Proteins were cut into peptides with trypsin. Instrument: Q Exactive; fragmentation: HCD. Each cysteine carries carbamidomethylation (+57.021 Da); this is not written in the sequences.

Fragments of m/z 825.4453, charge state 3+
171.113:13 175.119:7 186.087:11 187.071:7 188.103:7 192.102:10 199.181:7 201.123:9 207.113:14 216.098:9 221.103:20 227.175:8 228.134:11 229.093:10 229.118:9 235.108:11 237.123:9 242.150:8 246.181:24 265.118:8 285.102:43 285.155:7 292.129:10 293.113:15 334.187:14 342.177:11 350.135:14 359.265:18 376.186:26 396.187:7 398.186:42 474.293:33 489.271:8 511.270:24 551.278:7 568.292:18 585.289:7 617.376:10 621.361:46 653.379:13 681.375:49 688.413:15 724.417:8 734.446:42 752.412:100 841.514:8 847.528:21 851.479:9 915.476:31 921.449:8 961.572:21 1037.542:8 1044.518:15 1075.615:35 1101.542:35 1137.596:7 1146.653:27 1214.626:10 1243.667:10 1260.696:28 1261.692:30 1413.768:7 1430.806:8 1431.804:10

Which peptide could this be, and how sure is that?
1. M[Oxidation]HLLGLAYQ[Deamidated]GLNANNLLFDLVK (95%)

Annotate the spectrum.
m/z 171.113: LG internal
m/z 186.087: NA internal
m/z 187.071: Q[Deamidated]G internal
m/z 199.181: LL-CO internal
m/z 201.123: DL-CO internal
m/z 207.113: AY-CO internal
m/z 221.103: b2-CH4SO+
m/z 227.175: LL internal
m/z 228.134: LN internal
m/z 229.093: NN internal
m/z 229.118: DL internal
m/z 235.108: AY internal
m/z 242.150: GLA internal
m/z 246.181: y2+
m/z 265.118: YQ[Deamidated]-CO internal
m/z 285.102: b2+
m/z 285.155: GLN internal
m/z 293.113: YQ[Deamidated] internal
m/z 334.187: b3-CH4SO+
m/z 342.177: NNL internal
m/z 350.135: YQ[Deamidated]G internal
m/z 359.265: y3+
m/z 376.186: LFD internal
m/z 398.186: b3+
m/z 474.293: y4+
m/z 489.271: LLFD internal
m/z 511.270: b4+
m/z 551.278: b10++
m/z 568.292: b5+
m/z 617.376: b6-CH4SO+
m/z 621.361: y5+
m/z 653.379: a6+
m/z 681.375: b6+
m/z 688.413: b7-CH4SO+
m/z 724.417: a7+
m/z 734.446: y6+
m/z 752.412: b7+
m/z 847.528: y7+
m/z 851.479: b8-CH4SO+
m/z 915.476: b8+
m/z 961.572: y8+
m/z 1037.542: b10-CH4SO+
m/z 1044.518: b9+
m/z 1075.615: y9+
m/z 1101.542: b10+
m/z 1146.653: y10+
m/z 1214.626: b11+
m/z 1243.667: y11-NH3+
m/z 1260.696: y11+
m/z 1261.692: y11+ 13C
m/z 1413.768: y13-NH3+
m/z 1430.806: y13+
m/z 1431.804: y13+ 13C

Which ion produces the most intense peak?
The peak at m/z 752.412 is the ion b7+, which here means the first 7 residues (MHLLGLA), charge 1+.

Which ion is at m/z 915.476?
What appears at m/z 915.476 is b8+, namely the first 8 residues (MHLLGLAY), charge 1+.